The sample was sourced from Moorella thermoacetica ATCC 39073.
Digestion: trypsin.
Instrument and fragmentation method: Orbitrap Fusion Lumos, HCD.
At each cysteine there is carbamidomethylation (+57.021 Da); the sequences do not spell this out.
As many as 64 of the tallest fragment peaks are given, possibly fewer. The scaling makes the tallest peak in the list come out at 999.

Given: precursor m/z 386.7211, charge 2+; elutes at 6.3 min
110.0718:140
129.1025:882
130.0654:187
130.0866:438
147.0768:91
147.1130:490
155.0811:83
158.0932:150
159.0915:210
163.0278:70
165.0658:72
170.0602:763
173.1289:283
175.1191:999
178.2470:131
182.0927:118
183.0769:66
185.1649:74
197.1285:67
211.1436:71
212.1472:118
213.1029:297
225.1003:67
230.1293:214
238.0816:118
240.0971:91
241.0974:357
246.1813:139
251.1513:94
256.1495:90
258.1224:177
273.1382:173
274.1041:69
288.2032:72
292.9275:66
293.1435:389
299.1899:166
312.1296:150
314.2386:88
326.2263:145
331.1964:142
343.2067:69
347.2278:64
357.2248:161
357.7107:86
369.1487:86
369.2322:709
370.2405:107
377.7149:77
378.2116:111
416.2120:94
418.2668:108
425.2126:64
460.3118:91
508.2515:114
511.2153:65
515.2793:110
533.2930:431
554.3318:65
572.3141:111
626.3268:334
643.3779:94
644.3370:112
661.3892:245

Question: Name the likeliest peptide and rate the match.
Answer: SLRPGDK
Match confidence: 99%

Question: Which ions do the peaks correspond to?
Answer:
m/z 129.1025: y1-H2O+
m/z 147.1130: y1+
m/z 130.0866: y1-NH3+
m/z 626.3268: b6+
m/z 173.1289: a2+
m/z 357.2248: b3+
m/z 378.2116: parent-NH3++
m/z 572.3141: y5+
m/z 416.2120: y4+
m/z 256.1495: b5++
m/z 377.7149: parent-H2O++
m/z 343.2067: y6++